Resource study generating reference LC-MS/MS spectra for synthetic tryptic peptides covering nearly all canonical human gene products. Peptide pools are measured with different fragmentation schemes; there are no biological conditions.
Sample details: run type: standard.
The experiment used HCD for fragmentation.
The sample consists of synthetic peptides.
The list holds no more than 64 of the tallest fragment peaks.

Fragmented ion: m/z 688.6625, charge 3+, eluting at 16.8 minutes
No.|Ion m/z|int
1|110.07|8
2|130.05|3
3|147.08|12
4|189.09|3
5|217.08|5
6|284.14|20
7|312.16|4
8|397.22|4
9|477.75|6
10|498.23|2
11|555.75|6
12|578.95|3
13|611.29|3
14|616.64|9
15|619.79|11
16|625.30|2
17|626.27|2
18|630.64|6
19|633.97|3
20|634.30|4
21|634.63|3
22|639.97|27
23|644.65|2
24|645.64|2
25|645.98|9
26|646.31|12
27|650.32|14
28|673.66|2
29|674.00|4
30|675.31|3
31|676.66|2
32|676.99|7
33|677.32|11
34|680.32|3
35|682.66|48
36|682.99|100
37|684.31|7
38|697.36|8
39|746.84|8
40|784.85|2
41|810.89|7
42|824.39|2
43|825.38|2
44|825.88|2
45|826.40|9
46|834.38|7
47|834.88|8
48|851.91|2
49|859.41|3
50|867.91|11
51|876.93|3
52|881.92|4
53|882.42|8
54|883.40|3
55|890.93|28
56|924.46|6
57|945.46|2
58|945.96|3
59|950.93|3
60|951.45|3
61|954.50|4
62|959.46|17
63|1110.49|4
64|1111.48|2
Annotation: 147.08 y1 | 284.14 y2 | 397.22 y3 | 697.36 y6 | 826.40 y7 | 954.50 y8 | 477.75 y8^2 | 746.84 y13^2 | 810.89 y14^2 | 867.91 y15^2 | 578.95 y15^3 | 924.46 y16^2 | 616.64 y16^3 | 650.32 y17^3 | 217.08 b2 | 824.39 b7 | 498.23 b9^2 | 555.75 b10^2 | 619.79 b11^2 | 684.31 b12^2 | 784.85 b14^2 | 834.38 b15^2 | 890.93 b16^2 | 959.46 b17^2 | 130.05 y1-NH3 | 680.32 y12-H2O^2 | 859.41 y15-NH3^2 | 312.16 b3-H2O | 675.31 b12-H2O^2 | 825.38 b15-H2O^2 | 825.88 b15-NH3^2 | 881.92 b16-H2O^2 | 882.42 b16-NH3^2 | 189.09 a2 | 682.66 prec-H2O^3 | 682.99 prec-NH3^3 | 110.07 Imm-H | 834.88 b15^2 iso1
What it could be:
1. DTLNKDHGNDKESNVLHQ - 99%
Modifications: none | Elemental formula: C84H134N28O33 | Error: -0.6 ppm | Bond coverage: 14 of 17 | Order not shown by the fragments: D6-H7, G8-N9, S13-N14